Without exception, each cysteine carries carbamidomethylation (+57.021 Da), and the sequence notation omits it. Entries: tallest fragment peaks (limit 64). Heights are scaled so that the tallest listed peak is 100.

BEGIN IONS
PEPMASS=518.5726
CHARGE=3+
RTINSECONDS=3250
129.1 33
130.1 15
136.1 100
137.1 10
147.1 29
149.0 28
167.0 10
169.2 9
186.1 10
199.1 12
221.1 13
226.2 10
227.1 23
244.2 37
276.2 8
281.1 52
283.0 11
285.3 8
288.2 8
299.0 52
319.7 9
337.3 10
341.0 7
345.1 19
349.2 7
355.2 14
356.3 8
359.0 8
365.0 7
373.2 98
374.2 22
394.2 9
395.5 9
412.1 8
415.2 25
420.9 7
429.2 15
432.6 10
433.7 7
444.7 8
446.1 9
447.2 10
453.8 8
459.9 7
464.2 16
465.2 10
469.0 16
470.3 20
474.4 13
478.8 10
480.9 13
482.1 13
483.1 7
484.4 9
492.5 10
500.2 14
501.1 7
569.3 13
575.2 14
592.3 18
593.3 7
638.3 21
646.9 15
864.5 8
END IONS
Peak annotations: 147.1: y(1) +K; 276.2: y(2) +E; 373.2: y(3) +P; 569.3: y(5) +PV; 285.3: y(5)++; 221.1: b(2) +YG; 349.2: b(3) +K; 464.2: b(4) +D; 592.3: b(5) +Q; 345.1: b(6)++ +P; 129.1: y(1)-H2O; 355.2: y(3)-H2O; 319.7: y(6)-H3PO4++; 864.5: y(8)-H3PO4; 646.9: y(12)-H3PO4++; 447.2: b(4)-NH3; 575.2: b(5)-NH3; 484.4: b(8)-H2O++; 136.1: imm. Y; 374.2: y(3) 13C; 593.3: b(5) 13C
Proposed peptide: YGKDQPES[+79.9663]PVPEK 98%
Elemental formula: C65H101N16O26P
Intensity explained: 44%
Bonds covered: 9 of 12
Protein's organism: Saccharomyces cerevisiae
Stretches of unproven order: Y1-G2, E7-S8, P9-V10

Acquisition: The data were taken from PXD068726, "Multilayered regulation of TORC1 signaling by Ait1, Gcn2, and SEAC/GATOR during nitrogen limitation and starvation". Organism of origin: Saccharomyces cerevisiae. Cleaved with trypsin. Instrument = Orbitrap Fusion Lumos. MS2 resolution: low (0.5 m/z tolerance).